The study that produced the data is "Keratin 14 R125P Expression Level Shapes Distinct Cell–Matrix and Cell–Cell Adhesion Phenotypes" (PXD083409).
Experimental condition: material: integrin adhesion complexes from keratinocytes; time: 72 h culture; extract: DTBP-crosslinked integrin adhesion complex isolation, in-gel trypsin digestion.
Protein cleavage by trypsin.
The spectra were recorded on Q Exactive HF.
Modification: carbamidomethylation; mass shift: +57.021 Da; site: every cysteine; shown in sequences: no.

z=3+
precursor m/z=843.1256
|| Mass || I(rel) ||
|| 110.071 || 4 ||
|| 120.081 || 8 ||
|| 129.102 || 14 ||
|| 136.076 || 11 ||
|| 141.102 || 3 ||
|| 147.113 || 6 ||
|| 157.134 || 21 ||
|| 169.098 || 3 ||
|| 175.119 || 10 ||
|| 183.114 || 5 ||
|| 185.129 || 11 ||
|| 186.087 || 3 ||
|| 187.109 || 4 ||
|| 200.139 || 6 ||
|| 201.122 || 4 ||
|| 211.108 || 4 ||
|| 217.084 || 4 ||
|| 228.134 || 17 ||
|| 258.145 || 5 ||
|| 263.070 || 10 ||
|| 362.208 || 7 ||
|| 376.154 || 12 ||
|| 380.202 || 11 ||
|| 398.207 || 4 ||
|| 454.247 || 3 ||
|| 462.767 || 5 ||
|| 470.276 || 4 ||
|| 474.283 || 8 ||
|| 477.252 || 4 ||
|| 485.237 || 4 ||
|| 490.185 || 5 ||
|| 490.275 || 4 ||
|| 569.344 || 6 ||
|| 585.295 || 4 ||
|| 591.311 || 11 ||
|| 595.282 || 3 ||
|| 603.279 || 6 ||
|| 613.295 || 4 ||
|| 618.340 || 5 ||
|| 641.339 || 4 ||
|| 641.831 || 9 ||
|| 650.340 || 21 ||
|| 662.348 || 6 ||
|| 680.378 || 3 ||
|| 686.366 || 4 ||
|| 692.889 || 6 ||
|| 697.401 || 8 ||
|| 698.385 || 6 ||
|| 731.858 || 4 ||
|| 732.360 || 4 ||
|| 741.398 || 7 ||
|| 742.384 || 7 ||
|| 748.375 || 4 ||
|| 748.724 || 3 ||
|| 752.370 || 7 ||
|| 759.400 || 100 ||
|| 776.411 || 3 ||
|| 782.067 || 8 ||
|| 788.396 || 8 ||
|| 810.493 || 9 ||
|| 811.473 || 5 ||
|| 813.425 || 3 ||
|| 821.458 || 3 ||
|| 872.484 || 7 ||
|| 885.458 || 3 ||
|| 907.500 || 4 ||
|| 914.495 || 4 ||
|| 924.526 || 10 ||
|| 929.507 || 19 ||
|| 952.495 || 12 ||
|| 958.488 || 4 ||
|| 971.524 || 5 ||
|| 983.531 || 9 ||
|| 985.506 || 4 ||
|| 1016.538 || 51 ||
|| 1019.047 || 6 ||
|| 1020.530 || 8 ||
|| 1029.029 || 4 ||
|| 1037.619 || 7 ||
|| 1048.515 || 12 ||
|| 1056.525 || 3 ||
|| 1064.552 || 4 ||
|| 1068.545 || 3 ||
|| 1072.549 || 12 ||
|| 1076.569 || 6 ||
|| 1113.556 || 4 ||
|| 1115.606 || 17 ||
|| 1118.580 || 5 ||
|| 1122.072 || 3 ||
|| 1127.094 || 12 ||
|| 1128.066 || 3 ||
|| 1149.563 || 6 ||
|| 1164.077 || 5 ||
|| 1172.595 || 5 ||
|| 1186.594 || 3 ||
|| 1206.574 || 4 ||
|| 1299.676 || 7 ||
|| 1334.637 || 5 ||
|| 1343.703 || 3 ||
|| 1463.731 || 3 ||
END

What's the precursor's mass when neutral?
Neutral mass: 2526.355 Da; formula: (m/z − 1.00728) × 3.

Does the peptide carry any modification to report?
Yes (oxidation on M11).

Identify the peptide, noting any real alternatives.
#1 LNGGKVQLNLM[+15.9949]DLVSGIPATQSQK 99%

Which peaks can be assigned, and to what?
y1 (147.113); y3 (362.208); y5 (591.311); y6 (662.348); y7 (759.400); y7^2+ (380.202); y8 (872.484); y9 (929.507); y10 (1016.538); y11 (1115.606); b2 (228.134); b5 (470.276); b6 (569.344); b7 (697.401); b9 (924.526); b9^2+ (462.767); b10 (1037.619); b12 (1299.676); b12^2+ (650.340); b22^2+ (1127.094); y1-18 (129.102); y2-17 (258.145); b2-17 (211.108); b7-17 (680.378); b9-17 (907.500); b12-18^2+ (641.339); b12-17^2+ (641.831); b22-17^2+ (1118.580); a2 (200.139); internal PA-28 (141.102); internal PA (169.098); internal VS (187.109); internal M[+15.9949]D (263.070); internal LM[+15.9949]D (376.154); internal PATQ (398.207); internal PATQS (485.237); internal PATQSQ (613.295)